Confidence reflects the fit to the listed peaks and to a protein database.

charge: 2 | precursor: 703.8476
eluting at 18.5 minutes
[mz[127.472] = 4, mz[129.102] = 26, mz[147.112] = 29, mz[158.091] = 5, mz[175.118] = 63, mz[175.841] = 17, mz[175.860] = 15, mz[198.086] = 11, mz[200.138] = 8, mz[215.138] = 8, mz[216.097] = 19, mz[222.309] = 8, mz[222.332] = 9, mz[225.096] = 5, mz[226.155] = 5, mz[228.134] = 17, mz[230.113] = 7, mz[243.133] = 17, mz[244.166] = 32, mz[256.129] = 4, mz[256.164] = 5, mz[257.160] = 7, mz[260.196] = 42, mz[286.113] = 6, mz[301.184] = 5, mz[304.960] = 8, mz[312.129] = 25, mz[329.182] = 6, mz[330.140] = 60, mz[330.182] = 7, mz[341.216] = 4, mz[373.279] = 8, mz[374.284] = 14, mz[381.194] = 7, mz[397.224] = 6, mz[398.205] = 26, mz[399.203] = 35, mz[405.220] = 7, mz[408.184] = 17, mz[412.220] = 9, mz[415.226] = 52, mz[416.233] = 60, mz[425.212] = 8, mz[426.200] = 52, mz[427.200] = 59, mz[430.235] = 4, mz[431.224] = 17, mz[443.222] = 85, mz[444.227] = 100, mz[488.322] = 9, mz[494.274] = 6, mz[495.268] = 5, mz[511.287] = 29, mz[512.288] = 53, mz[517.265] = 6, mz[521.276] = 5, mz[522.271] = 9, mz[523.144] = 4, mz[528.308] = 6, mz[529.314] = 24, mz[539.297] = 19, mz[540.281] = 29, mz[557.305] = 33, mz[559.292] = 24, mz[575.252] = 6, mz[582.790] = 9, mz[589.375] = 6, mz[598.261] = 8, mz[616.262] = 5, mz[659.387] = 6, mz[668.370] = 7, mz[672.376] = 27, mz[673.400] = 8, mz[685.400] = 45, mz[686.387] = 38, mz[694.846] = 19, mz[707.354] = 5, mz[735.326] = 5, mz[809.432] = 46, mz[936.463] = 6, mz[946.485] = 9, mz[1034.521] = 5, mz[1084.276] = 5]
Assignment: ELMSHHLQQQR [near certain]
Theoretical neutral mass: 1405.6885 Da
From protein: Nuclear receptor coactivator 3 (Ncoa3, O09000)
Location: 1231-1241
Organism: Mus musculus
Explained peaks:
y1-17 158.091
y1 175.118
a2 215.138
b2 243.133
y6^2+ 405.220
y8^2+ 517.265
y4 559.292
y9^2+ 582.790
b5 598.261
y5 672.376
precursor-18^2+ 694.846
b6 735.326
y6 809.432
y7 946.485

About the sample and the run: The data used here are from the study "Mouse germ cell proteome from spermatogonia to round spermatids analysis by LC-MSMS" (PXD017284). Sample from Mus musculus. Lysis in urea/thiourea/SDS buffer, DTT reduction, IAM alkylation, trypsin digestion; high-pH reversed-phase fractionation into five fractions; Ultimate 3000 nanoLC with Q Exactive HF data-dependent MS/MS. The sample: material: male germ cells; fraction: fraction 2. Proteins were digested with trypsin. Measured on Q Exactive HF (HCD).